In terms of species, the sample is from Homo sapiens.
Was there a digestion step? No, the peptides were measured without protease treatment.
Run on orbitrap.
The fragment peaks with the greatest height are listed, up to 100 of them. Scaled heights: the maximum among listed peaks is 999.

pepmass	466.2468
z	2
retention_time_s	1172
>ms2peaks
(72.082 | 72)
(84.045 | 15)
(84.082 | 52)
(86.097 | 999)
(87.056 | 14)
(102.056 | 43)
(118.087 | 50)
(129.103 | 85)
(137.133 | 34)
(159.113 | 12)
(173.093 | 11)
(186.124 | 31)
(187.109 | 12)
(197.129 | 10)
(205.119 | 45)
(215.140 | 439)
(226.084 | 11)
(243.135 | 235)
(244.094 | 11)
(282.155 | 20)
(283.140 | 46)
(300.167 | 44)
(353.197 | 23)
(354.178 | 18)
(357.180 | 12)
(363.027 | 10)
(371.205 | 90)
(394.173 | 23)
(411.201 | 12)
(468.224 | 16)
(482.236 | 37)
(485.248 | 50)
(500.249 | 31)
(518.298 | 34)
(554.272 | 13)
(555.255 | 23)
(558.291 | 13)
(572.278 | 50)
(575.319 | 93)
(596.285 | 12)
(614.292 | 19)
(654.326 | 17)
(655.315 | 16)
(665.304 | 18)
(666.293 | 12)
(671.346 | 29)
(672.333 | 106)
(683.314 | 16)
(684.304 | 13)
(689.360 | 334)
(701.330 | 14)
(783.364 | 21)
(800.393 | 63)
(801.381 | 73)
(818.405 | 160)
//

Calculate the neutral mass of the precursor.
Applying (m/z − 1.00728) × 2 yields 930.479 Da.

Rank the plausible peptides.
IENGKANSV
Confidence: 99%

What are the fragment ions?
72.082 [V immonium]; 84.045 [E-H2O immonium]; 84.082 [K-NH3 immonium]; 86.097 [L/I immonium]; 87.056 [N immonium]; 102.056 [E immonium]; 118.087 [y1]; 186.124 [int(GK)]; 187.109 [y2-H2O]; 205.119 [y2]; 215.140 [a2]; 226.084 [int(EN-H2O)]; 243.135 [b2]; 244.094 [int(EN)]; 300.167 [int(NGK)]; 357.180 [b3]; 371.205 [int(NGKA)]; 518.298 [y5]; 558.291 [y6-NH3]; 575.319 [y6]; 671.346 [y7-H2O]; 672.333 [y7-NH3]; 689.360 [y7]; 800.393 [y8-H2O]; 801.381 [y8-NH3]; 818.405 [y8]

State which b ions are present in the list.
b2 and b3.